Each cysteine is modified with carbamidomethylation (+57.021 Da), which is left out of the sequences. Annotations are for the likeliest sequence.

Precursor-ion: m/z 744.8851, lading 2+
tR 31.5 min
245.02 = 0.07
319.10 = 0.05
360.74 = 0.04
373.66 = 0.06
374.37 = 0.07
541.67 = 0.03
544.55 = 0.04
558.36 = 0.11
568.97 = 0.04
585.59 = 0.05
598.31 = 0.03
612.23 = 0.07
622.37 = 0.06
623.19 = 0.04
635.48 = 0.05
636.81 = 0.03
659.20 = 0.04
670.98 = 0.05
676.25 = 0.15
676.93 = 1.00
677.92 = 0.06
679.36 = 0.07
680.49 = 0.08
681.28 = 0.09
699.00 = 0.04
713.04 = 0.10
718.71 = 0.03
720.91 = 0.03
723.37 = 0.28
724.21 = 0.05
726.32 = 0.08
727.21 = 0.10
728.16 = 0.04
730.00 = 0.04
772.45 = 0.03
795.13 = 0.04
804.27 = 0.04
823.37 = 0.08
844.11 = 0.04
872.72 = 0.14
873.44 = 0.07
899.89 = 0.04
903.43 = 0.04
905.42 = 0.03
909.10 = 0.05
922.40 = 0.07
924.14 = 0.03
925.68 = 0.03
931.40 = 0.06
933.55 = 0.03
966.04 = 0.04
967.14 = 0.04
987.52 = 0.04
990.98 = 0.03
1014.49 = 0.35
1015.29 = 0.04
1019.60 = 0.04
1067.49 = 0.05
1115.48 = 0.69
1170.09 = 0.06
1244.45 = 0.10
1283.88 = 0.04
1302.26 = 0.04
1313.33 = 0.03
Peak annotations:
b2 245.02
y3 319.10
b5 or y11^2 558.36
y13^2 679.36
y9 931.40
y11 1115.48
y12 1244.45
What it could be:
1) MIEPSSGEILIDGK (prob. 90%)
Formula: C64H109N15O23S
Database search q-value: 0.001
Protein's organism: Trichococcus patagoniensis
Neutral mass: 1487.756 Da
Order not shown by the fragments: P4-S5, S6-I11, D12-K14

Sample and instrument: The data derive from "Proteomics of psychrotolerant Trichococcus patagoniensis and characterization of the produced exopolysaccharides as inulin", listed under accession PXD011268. The biological material was derived from Trichococcus patagoniensis. The study examines cold adaptation in the psychrotolerant bacterium Trichococcus patagoniensis, which grows best at 30 °C but can grow below 0 °C and produces exopolysaccharide in the cold. Proteomes of cells grown at 0 °C and 30 °C were compared in quadruplicate cultures. Each sample was split into 4 gel slices, and the exopolysaccharide was characterised. Sample conditions: strain: DSM 18806T; material: cells; treatment: growth at 30 °C; extract: French press lysate, in-gel tryptic digest; fraction: gel slice b. The protease used was trypsin. Instrument and fragmentation method: LTQ Orbitrap, CID. Expect fragment mass errors of up to 0.5 m/z.